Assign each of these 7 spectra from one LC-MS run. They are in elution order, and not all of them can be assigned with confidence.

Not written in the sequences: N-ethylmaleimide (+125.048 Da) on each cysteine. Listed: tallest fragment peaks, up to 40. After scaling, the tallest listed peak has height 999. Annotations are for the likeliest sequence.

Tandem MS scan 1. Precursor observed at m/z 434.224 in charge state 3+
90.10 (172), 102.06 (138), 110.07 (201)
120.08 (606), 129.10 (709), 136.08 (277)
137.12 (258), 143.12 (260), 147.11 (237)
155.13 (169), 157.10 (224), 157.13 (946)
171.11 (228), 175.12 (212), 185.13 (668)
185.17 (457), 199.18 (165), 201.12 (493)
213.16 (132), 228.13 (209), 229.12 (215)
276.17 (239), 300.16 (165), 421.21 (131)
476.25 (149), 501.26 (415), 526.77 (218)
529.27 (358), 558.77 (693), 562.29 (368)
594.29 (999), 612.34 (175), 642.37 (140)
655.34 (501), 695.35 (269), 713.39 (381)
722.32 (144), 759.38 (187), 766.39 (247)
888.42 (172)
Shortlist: no peptide assigned

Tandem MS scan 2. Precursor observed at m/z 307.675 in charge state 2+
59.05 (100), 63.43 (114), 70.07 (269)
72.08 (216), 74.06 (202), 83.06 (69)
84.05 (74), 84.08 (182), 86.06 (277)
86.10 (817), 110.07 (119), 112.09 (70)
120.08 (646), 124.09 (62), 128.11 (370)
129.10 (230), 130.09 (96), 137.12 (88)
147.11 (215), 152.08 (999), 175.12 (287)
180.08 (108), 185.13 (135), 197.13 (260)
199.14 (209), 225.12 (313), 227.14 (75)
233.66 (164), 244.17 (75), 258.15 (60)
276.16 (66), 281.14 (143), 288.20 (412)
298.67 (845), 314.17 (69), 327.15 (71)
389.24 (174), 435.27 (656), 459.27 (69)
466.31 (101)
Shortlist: no reliable match

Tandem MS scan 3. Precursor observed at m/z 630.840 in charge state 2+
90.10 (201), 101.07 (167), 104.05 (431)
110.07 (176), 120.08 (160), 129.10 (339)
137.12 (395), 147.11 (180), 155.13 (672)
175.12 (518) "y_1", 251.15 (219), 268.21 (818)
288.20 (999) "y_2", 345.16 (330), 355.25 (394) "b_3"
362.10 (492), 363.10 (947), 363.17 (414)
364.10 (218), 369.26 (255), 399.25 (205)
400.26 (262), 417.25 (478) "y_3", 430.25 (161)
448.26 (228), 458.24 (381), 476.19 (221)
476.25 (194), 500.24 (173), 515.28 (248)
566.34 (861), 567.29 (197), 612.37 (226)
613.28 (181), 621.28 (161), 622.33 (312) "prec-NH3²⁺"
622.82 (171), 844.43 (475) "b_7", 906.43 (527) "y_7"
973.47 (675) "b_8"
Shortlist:
- VVRPYNDELR, 70%

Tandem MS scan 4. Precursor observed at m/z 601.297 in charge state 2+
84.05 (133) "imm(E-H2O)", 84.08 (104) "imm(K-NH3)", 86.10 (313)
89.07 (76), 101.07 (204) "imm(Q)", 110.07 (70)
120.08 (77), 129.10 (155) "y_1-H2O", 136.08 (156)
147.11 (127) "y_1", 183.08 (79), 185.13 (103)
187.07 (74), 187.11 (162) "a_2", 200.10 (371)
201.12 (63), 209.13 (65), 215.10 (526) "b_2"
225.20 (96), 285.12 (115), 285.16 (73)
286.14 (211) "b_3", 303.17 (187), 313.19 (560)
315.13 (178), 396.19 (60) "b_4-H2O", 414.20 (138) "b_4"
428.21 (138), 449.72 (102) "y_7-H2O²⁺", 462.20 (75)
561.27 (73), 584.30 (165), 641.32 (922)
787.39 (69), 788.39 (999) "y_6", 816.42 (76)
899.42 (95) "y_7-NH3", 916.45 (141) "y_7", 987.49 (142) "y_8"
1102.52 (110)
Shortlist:
- DVAQQQQQEK, 80%

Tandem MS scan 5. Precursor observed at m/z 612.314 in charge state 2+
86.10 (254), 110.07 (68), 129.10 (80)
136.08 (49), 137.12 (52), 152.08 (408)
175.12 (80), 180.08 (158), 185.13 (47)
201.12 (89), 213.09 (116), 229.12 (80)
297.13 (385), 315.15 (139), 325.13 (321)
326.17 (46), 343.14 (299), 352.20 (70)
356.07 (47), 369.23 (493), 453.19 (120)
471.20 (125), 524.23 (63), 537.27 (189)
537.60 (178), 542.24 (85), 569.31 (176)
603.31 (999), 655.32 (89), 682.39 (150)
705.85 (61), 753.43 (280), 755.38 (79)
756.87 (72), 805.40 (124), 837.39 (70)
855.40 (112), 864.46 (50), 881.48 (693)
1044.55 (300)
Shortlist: none found

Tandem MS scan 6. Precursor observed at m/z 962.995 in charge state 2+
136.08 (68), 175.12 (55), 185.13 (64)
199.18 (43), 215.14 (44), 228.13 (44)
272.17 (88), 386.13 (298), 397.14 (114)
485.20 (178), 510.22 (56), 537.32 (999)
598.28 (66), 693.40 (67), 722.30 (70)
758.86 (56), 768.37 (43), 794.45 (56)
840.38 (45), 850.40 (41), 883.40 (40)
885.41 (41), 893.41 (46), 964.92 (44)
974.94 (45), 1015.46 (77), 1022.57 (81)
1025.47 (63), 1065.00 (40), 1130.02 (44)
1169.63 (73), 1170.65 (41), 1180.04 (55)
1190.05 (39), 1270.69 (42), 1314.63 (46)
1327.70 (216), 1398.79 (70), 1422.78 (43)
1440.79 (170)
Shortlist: unknown

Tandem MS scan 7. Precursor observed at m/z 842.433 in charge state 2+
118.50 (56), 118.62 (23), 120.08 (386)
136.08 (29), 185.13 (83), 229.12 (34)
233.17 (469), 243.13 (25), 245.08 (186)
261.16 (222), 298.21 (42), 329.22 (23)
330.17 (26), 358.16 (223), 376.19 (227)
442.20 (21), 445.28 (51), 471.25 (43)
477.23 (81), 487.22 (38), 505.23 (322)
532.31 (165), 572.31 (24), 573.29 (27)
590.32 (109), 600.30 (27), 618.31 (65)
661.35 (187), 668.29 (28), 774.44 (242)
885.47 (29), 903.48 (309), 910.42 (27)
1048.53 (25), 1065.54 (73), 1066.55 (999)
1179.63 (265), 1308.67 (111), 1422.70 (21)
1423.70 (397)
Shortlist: no confident match

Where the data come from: The sample under study is from Drosophila melanogaster. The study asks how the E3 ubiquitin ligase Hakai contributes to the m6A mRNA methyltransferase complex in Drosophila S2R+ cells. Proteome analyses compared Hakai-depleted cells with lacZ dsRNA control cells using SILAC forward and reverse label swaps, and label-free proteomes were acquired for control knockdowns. The protease used was trypsin. Fragmentation was carried out by HCD, with Q Exactive Plus as the instrument.